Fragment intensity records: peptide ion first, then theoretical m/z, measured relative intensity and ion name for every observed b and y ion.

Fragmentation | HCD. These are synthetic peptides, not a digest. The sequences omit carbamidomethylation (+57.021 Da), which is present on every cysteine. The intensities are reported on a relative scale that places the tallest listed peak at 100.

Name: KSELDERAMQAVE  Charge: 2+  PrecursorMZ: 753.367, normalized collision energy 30
<pre>
(148.060, 14) = y1
(216.134, 7) = b2
(247.129, 15) = y2
(318.166, 2) = y3
(345.177, 6) = b3
(446.225, 2) = y4
(458.261, 3) = b4
(530.758, 6) = b9^2+
(573.288, 12) = b5
(577.265, 2) = y5
(581.282, 2) = y10^2+
(594.788, 40) = b10^2+
(630.306, 100) = b11^2+
(679.840, 64) = b12^2+
(702.330, 1) = b6
(804.403, 5) = y7
(858.432, 3) = b7
(929.469, 2) = b8
(933.446, 19) = y8
(1048.473, 13) = y9
(1060.509, 11) = b9
(1161.557, 10) = y10
(1188.568, 6) = b10
(1259.605, 11) = b11
(1290.599, 10) = y11
(1358.673, 2) = b12
(1377.631, 20) = y12
</pre>

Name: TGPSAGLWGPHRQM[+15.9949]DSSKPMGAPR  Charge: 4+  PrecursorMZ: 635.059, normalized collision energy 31
<pre>
(159.076, 27) = b2
(175.119, 9) = y1
(256.129, 14) = b3
(272.172, 5) = y2
(314.665, 36) = y6^2+
(400.230, 23) = y4
(414.198, 9) = b5
(465.745, 14) = y9^2+
(531.271, 14) = y5
(570.944, 9) = y15^3+
(589.951, 50) = y16^3+
(628.324, 73) = y6
(651.977, 73) = y17^3+
(689.672, 14) = y18^3+
(708.679, 100) = y19^3+
(732.358, 82) = y20^3+
(738.856, 9) = y13^2+
(746.859, 5) = b14^2+
(756.021, 9) = b22^3+
(761.369, 86) = y21^3+
(788.372, 9) = b23^3+
(793.720, 32) = y22^3+
(804.373, 9) = b15^2+
(807.385, 9) = y14^2+
(812.727, 14) = y23^3+
(855.912, 14) = y15^2+
(884.422, 27) = y16^2+
(930.483, 5) = y9
(977.462, 23) = y17^2+
</pre>

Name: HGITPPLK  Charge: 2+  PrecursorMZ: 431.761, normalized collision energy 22
<pre>
(147.113, 66) = y1
(195.088, 36) = b2
(253.640, 37) = b5^2+
(260.197, 10) = y2
(302.166, 37) = b6^2+
(308.172, 20) = b3
(357.250, 10) = y3
(358.708, 1) = b7^2+
(409.219, 30) = b4
(454.302, 40) = y4
(506.272, 13) = b5
(555.350, 26) = y5
(603.325, 6) = b6
(668.434, 27) = y6
(716.409, 71) = b7
(725.456, 100) = y7
</pre>

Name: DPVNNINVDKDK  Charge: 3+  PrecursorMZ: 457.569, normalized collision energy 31
<pre>
(147.113, 16) = y1
(195.621, 4) = y3^2+
(213.087, 44) = b2
(253.134, 5) = y4^2+
(262.140, 39) = y2
(302.669, 13) = y5^2+
(312.155, 26) = b3
(359.690, 11) = y6^2+
(390.235, 42) = y3
(416.232, 9) = y7^2+
(426.198, 27) = b4
(473.254, 15) = y8^2+
(505.262, 69) = y4
(530.275, 38) = y9^2+
(540.241, 73) = b5
(579.809, 27) = y10^2+
(604.330, 54) = y5
(628.336, 7) = y11^2+
(653.325, 18) = b6
(718.373, 100) = y6
(767.368, 4) = b7
(831.457, 16) = y7
(945.500, 11) = y8
(1059.543, 7) = y9
</pre>

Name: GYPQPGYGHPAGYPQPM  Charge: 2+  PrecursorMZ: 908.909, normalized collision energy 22
<pre>
(247.111, 36) = y2
(318.145, 2) = b3
(446.203, 8) = b4
(472.222, 14) = y4
(543.256, 1) = b5
(563.259, 1) = b11^2+
(686.311, 10) = y13^2+
(692.307, 1) = y6
(763.344, 2) = y7
(785.857, 14) = b15^2+
(798.867, 100) = y15^2+
(834.384, 2) = b16^2+
(860.397, 6) = y8
(880.398, 1) = y16^2+
(957.421, 5) = b9
(1054.477, 4) = y10
(1125.511, 8) = b11
(1345.596, 10) = b13
(1371.615, 26) = y13
(1570.707, 12) = b15
(1596.726, 1) = y15
</pre>

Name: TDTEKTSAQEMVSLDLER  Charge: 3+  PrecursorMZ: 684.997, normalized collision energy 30
<pre>
(175.119, 10) = y1
(217.082, 18) = b2
(304.162, 2) = y2
(417.246, 19) = y3
(481.725, 6) = b9^2+
(532.273, 22) = y4
(546.246, 15) = b10^2+
(575.267, 2) = b5
(611.766, 2) = b11^2+
(645.357, 19) = y5
(676.315, 6) = b6
(732.389, 100) = y6
(803.909, 2) = y14^2+
(831.457, 47) = y7
(834.384, 8) = b8
(875.414, 5) = b16^2+
(918.954, 5) = y16^2+
(962.498, 21) = y8
(1091.485, 31) = b10
(1222.526, 7) = b11
</pre>

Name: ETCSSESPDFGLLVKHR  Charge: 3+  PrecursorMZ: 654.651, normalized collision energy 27
<pre>
(175.119, 12) = y1
(231.098, 11) = b2
(312.178, 13) = y2
(326.716, 2) = y5^2+
(383.258, 2) = y6^2+
(391.128, 3) = b3
(411.769, 3) = y7^2+
(440.273, 15) = y3
(485.303, 14) = y8^2+
(539.341, 11) = y4
(542.817, 2) = y9^2+
(591.343, 74) = y10^2+
(634.859, 88) = y11^2+
(652.425, 12) = y5
(699.380, 56) = y12^2+
(742.896, 88) = y13^2+
(765.509, 2) = y6
(786.412, 100) = y14^2+
(822.531, 11) = y7
(866.428, 36) = y15^2+
(916.952, 2) = y16^2+
(969.599, 6) = y8
(1084.626, 3) = y9
(1181.679, 9) = y10
(1268.711, 3) = y11
</pre>

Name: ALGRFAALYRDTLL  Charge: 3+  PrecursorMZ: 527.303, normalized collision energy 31
<pre>
(132.102, 49) = y1
(185.128, 6) = b2
(245.186, 5) = y2
(344.200, 2) = b7^2+
(398.251, 2) = b4
(545.319, 1) = b5
(560.325, 4) = b10^2+
(616.357, 8) = b6
(617.362, 8) = y5
(617.838, 29) = b11^2+
(668.362, 100) = b12^2+
(687.394, 22) = b7
(698.391, 55) = y12^2+
(724.904, 94) = b13^2+
(754.933, 9) = y13^2+
(780.425, 22) = y6
(800.478, 5) = b8
(893.509, 6) = y7
(964.546, 3) = y8
</pre>

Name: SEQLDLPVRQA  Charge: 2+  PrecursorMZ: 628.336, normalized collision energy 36
<pre>
(217.082, 28) = b2
(218.114, 2) = y2
(285.672, 4) = y5^2+
(345.140, 26) = b3
(374.215, 11) = y3
(458.225, 4) = b4
(473.283, 4) = y4
(570.336, 100) = y5
(573.251, 4) = b5
(683.420, 75) = y6
(798.447, 59) = y7
(911.531, 34) = y8
(1038.558, 1) = b9
(1039.589, 12) = y9
</pre>

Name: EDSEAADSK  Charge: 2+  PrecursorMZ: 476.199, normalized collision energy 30
<pre>
(147.113, 17) = y1
(234.145, 71) = y2
(245.077, 11) = b2
(332.109, 1) = b3
(349.172, 33) = y3
(354.164, 4) = y7^2+
(420.209, 50) = y4
(491.246, 100) = y5
(620.289, 22) = y6
(707.321, 48) = y7
(822.348, 10) = y8
</pre>

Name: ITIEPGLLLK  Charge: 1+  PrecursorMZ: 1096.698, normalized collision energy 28
<pre>
(215.139, 2) = b2
(260.197, 2) = y2
(373.281, 5) = y3
(457.266, 6) = b4
(486.365, 3) = y4
(543.386, 2) = y5
(611.340, 4) = b6
(640.439, 100) = y6
(724.424, 15) = b7
(769.482, 12) = y7
(837.508, 20) = b8
(882.566, 6) = y8
(950.592, 9) = b9
(983.614, 4) = y9
</pre>

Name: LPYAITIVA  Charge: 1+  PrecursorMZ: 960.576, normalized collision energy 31
<pre>
(189.123, 2) = y2
(211.144, 15) = b2
(374.207, 19) = b3
(445.245, 100) = b4
(558.329, 23) = b5
(659.376, 29) = b6
(772.460, 5) = b7
(871.529, 2) = b8
</pre>

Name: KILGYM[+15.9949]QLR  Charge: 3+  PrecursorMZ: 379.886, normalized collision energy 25
<pre>
(175.119, 22) = y1
(242.186, 5) = b2
(282.152, 23) = y4^2+
(288.203, 31) = y2
(355.270, 12) = b3
(363.684, 11) = y5^2+
(392.195, 8) = y6^2+
(412.292, 35) = b4
(416.262, 100) = y3
(448.737, 13) = y7^2+
(482.270, 5) = b8^2+
(563.297, 44) = y4
(575.355, 79) = b5
(722.391, 4) = b6
(726.360, 1) = y5
(783.382, 5) = y6
(850.449, 1) = b7
</pre>

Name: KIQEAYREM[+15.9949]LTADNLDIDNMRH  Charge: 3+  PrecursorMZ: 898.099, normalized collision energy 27
<pre>
(156.077, 100) = y1
(557.261, 40) = y4
(672.288, 40) = y5
(690.353, 20) = b11^2+
(783.385, 60) = b13^2+
(785.372, 60) = y6
(840.406, 40) = b14^2+
(896.949, 40) = b15^2+
(900.399, 80) = y7
(954.462, 40) = b16^2+
(1097.504, 40) = y18^2+
(1127.526, 20) = y9
(1162.026, 20) = y19^2+
(1226.055, 60) = y20^2+
(1282.597, 20) = y21^2+
</pre>